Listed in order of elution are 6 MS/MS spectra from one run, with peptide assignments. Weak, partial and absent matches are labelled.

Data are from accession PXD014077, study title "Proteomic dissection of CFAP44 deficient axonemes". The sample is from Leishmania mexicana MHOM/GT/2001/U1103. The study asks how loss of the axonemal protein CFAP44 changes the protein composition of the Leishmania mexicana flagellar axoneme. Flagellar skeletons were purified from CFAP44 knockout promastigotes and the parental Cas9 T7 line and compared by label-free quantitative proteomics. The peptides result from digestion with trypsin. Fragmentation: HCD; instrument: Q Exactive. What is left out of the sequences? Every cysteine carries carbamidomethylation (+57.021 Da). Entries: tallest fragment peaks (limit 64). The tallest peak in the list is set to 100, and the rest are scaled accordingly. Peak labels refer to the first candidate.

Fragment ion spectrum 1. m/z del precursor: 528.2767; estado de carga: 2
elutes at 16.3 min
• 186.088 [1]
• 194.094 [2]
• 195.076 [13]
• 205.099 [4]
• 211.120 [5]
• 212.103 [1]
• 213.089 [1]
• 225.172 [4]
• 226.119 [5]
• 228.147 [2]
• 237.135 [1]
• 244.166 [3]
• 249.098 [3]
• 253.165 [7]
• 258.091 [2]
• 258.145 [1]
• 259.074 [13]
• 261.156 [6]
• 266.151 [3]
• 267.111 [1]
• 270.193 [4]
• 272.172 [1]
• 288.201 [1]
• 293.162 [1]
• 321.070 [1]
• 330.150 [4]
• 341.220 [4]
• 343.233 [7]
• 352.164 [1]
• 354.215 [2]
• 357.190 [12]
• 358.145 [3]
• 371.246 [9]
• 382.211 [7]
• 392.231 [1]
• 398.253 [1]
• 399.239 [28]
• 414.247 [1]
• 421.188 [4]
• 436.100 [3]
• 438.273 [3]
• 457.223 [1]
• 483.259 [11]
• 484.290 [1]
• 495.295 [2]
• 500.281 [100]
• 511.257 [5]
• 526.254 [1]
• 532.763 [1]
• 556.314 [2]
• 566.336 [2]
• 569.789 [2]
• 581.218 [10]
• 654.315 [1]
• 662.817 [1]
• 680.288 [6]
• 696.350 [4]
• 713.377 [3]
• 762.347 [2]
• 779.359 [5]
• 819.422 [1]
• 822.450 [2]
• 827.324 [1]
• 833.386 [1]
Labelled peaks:
m/z 244.166: y2 +PK
m/z 341.220: y3 +P
m/z 438.273: y4 +P
m/z 495.295: y5 +G
m/z 566.336: y6 +A
m/z 822.450: y9 +GQA
m/z 205.099: a2
Sequence: MTGQAAGPPPK isolated at M+1
Conf.: moderate
Not ruled out: -

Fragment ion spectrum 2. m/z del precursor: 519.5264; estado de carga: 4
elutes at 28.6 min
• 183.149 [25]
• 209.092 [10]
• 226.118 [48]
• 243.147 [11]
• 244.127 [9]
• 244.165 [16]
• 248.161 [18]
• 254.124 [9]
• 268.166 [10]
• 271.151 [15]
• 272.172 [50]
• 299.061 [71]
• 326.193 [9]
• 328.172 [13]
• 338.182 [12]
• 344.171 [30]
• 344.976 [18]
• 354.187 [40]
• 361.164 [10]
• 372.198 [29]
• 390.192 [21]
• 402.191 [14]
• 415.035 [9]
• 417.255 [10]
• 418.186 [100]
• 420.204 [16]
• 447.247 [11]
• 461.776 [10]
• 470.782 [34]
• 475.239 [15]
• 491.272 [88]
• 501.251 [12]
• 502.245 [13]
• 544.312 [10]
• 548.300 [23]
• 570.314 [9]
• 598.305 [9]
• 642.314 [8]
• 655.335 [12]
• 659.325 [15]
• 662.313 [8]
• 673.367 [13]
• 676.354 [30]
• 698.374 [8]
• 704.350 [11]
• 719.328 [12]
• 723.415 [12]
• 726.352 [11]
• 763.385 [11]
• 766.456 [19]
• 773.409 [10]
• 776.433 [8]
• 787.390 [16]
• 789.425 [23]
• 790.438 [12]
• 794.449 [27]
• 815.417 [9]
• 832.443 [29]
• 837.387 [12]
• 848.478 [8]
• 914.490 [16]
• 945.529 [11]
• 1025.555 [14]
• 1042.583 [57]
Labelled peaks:
m/z 417.255: y3 +NRK
m/z 548.300: y4 +M
m/z 676.354: y5 +Q
m/z 832.443: y7 +GV
m/z 945.529: y8 +I
m/z 1042.583: y9 +P
m/z 361.164: b3 +RGM(+15.99)
m/z 418.186: b4 +G
m/z 662.313: b6 +PF
m/z 719.328: b7 +G
m/z 659.325: y5-NH3
m/z 815.417: y7-NH3
m/z 1025.555: y9-NH3
m/z 698.374: y13-NH3^2
m/z 354.187: b4-CH4SO
m/z 598.305: b6-CH4SO
m/z 390.192: a4
m/z 268.166: internal PIG
m/z 402.191: internal MNR
Sequence: RGM(+15.99)GPFGANKPIGVQMNRK isolated at M+1
Conf.: very high
Not ruled out: -
Monoisotopic mass: 2073.0724 Da
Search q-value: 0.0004
Source protein: Uncharacterized protein (LMXM_31_3010, E9B384)
Protein's organism: Leishmania mexicana
Residues whose order the peaks leave open: R1-M3, P5-F6, A8-K10, G13-V14, N17-K19

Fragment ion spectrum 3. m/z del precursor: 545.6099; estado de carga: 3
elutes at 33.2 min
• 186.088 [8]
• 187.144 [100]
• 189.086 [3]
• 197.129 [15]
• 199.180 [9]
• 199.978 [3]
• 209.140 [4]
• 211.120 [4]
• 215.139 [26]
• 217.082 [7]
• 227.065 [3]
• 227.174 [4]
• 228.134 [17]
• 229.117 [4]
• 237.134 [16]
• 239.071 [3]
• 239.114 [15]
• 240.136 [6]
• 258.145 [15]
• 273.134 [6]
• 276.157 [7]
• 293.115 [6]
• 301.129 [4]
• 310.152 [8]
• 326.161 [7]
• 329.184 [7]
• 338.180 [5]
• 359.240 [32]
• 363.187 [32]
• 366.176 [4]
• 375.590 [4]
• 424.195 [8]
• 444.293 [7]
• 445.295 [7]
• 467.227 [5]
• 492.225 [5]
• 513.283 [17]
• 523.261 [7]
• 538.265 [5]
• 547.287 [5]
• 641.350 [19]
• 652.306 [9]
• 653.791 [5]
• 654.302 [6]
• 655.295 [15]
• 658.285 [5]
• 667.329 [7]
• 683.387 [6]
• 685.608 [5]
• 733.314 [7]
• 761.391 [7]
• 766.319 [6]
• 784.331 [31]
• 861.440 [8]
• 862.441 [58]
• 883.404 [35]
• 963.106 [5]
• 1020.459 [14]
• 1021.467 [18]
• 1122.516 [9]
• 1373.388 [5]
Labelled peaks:
m/z 276.157: y2 +EK
m/z 363.187: y3 +S
m/z 492.225: y4 +E
m/z 655.295: y5 +Y
m/z 784.331: y6 +E
m/z 883.404: y7 +V
m/z 1020.459: y8 +H
m/z 653.791: y11^2 +NAT
m/z 215.139: b2 +IT
m/z 258.145: y2-H2O
m/z 766.319: y6-H2O
m/z 197.129: b2-H2O
m/z 187.144: a2
m/z 186.088: internal NA
m/z 189.086: internal ES-CO
m/z 209.140: internal HV-CO
m/z 211.120: internal TH-CO
m/z 217.082: internal ES
m/z 228.134: internal IN
m/z 229.117: internal VE
m/z 237.134: internal HV
m/z 239.114: internal TH
m/z 293.115: internal EY
m/z 310.152: internal ATH
m/z 329.184: internal TIN
m/z 338.180: internal THV
m/z 366.176: internal HVE
m/z 424.195: internal NATH
m/z 467.227: internal THVE
m/z 1021.467: y8 M+1
Sequence: ITINATHVEYESEK isolated at M+1
Conf.: very high
Not ruled out: -
Monoisotopic mass: 1632.7995 Da
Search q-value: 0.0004
Source protein: Elongation factor Tu (LMXM_18_0740, E9ARL1)
Protein's organism: Leishmania mexicana
Residues whose order the peaks leave open: I1-T2, N4-T6, E13-K14

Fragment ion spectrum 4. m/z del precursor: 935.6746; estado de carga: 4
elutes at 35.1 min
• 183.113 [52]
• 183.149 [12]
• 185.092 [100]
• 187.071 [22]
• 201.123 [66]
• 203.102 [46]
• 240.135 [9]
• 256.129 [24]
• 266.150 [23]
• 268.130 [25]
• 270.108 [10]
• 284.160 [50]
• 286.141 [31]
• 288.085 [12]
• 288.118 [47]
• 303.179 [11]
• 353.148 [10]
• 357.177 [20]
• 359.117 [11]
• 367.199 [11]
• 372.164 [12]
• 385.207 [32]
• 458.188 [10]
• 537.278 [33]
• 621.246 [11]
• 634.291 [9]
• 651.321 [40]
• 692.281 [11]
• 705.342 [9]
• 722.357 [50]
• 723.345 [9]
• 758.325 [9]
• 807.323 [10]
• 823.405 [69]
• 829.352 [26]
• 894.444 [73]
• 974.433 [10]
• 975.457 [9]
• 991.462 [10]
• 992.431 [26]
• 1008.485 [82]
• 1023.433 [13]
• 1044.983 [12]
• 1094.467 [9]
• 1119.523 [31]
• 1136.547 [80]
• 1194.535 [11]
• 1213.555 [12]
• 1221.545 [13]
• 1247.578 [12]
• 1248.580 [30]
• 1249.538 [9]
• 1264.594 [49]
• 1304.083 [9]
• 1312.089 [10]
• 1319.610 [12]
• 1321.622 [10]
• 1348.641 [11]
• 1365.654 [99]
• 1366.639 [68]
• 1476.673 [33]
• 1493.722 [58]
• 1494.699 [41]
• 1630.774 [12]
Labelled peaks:
m/z 303.179: y2 +QR
m/z 537.278: y4 +SF
m/z 651.321: y5 +N
m/z 722.357: y6 +A
m/z 823.405: y7 +T
m/z 894.444: y8 +A
m/z 1008.485: y9 +N
m/z 1136.547: y10 +Q
m/z 1264.594: y11 +Q
m/z 1365.654: y12 +T
m/z 1493.722: y13 +Q
m/z 1630.774: y14 +H
m/z 1194.535: y20^2
m/z 201.123: b2 +VT
m/z 634.291: y5-NH3
m/z 705.342: y6-NH3
m/z 991.462: y9-NH3
m/z 1119.523: y10-NH3
m/z 1247.578: y11-NH3
m/z 1348.641: y12-NH3
m/z 1476.673: y13-NH3
m/z 1221.545: y21-NH3^2
m/z 183.113: b2-H2O
m/z 284.160: b3-H2O
m/z 385.207: b4-H2O
m/z 758.325: b8-NH3
m/z 185.092: internal TT-H2O
m/z 187.071: internal AD
m/z 203.102: internal TT
m/z 270.108: internal TAD-H2O
m/z 286.141: internal DGL
m/z 288.085: internal N(+0.98)GD
m/z 288.118: internal TAD
m/z 359.117: internal DAN(+0.98)G
m/z 372.164: internal YAH
m/z 1248.580: y11-NH3 M+1
Sequence: VTTTADAN(+0.98)GDGLYAHYSQQNHQTQQNATANSFQR isolated at M+1
Conf.: low
Not ruled out: VTTTADANGDGLYAHYSQQN(+0.98)HQTQQNATANSFQR isolated at M+1 - very low; VTTTADANGDGLYAHYSQ(+0.98)QNHQTQQNATANSFQR isolated at M+1 - very low; VTTTADANGDGLYAHYSQQ(+0.98)NHQTQQNATANSFQR isolated at M+1 - very low
Source protein: Leucine rich repeat protein (LMXM_28_1990, E9B018)
Protein's organism: Leishmania mexicana

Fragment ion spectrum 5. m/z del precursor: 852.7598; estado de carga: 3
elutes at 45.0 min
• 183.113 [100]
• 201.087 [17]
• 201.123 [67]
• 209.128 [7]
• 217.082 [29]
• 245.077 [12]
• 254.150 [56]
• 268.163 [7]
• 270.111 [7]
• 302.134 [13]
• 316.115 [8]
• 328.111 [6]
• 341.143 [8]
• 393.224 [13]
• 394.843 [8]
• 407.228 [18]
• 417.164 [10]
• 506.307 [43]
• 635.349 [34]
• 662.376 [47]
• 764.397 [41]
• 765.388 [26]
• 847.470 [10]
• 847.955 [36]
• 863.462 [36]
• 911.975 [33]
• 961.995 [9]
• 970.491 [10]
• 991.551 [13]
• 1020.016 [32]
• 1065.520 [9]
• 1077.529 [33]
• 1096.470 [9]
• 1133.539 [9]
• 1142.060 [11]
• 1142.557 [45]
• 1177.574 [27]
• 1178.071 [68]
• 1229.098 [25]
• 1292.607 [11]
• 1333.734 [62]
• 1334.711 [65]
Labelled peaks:
m/z 393.224: y3 +AFR
m/z 506.307: y4 +I
m/z 635.349: y5 +E
m/z 764.397: y6 +E
m/z 863.462: y7 +V
m/z 991.551: y8 +K
m/z 1333.734: y12
m/z 847.470: y15^2 +GFR
m/z 911.975: y16^2 +E
m/z 1020.016: y18^2 +TD
m/z 1077.529: y19^2 +D
m/z 1142.060: y20^2 +E
m/z 1177.574: y21^2 +A
m/z 201.123: b2 +VT
m/z 1133.539: y20-NH3^2
m/z 183.113: b2-H2O
m/z 254.150: b3-H2O
m/z 201.087: internal AE
m/z 217.082: internal DT
m/z 245.077: internal ED
m/z 302.134: internal TAE
m/z 316.115: internal AED
m/z 417.164: internal TAED
m/z 1142.557: y20^2 M+1
m/z 1178.071: y21^2 M+1
Sequence: VTAEDTDEGFRPTSGKVEEIAFR isolated at M+2
Conf.: very high
Not ruled out: -
Monoisotopic mass: 2553.2347 Da
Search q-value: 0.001
Source protein: Acetyl-CoA carboxylase (LMXM_30_2970, E9B297)
Protein's organism: Leishmania mexicana
Residues whose order the peaks leave open: V1-T2, T6-D7, G9-R11, P12-G15, A21-R23

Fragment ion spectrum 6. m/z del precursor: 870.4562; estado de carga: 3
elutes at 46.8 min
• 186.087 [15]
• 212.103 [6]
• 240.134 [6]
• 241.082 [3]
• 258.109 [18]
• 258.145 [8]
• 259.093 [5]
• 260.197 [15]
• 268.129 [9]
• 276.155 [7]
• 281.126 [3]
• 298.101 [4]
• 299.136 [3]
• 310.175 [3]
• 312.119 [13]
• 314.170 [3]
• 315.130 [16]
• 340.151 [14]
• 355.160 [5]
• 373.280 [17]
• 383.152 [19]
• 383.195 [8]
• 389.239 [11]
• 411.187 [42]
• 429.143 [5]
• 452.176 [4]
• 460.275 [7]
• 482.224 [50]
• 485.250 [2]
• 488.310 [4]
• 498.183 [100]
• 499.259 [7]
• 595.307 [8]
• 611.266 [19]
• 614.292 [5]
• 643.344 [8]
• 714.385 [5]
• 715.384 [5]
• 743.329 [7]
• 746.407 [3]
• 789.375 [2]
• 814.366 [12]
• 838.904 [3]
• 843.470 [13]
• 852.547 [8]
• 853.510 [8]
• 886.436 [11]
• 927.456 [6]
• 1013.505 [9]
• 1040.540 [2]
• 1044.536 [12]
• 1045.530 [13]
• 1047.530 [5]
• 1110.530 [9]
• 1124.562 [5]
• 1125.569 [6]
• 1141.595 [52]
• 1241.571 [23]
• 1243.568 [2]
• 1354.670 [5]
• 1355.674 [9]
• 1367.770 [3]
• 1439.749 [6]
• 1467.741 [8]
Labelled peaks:
m/z 276.155: y2 +EK
m/z 746.407: y6
m/z 843.470: y7 +P
m/z 1044.536: y10 +GGS
m/z 1141.595: y11 +P
m/z 1367.770: y13 +IL
m/z 186.087: b2 +AN
m/z 315.130: b3 +E
m/z 499.259: b5 +LA
m/z 743.329: b7 +ED
m/z 1241.571: b11
m/z 1354.670: b12 +I
m/z 1467.741: b13 +L
m/z 258.145: y2-H2O
m/z 485.250: y9-H2O^2
m/z 1124.562: y11-NH3
m/z 298.101: b3-NH3
m/z 411.187: b4-NH3
m/z 482.224: b5-NH3
m/z 611.266: b6-NH3
m/z 1439.749: a13
m/z 212.103: internal PN
m/z 281.126: internal SPN-H2O
m/z 299.136: internal SPN
m/z 314.170: internal ELA
m/z 1045.530: y10 M+1
m/z 1125.569: y11-NH3 M+1
m/z 1355.674: b12 M+1
Sequence: ANELAEDNRLDILPGGSPNSLREK isolated at M+1
Conf.: high
Not ruled out: -
Monoisotopic mass: 2607.3253 Da
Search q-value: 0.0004
Source protein: Cytochrome c oxidase subunit IV (LMXM_12_0670, E9ANZ4)
Protein's organism: Leishmania mexicana
Residues whose order the peaks leave open: A1-N2, L4-A5, E6-D7, N8-D11, G15-S17, N19-R22, E23-K24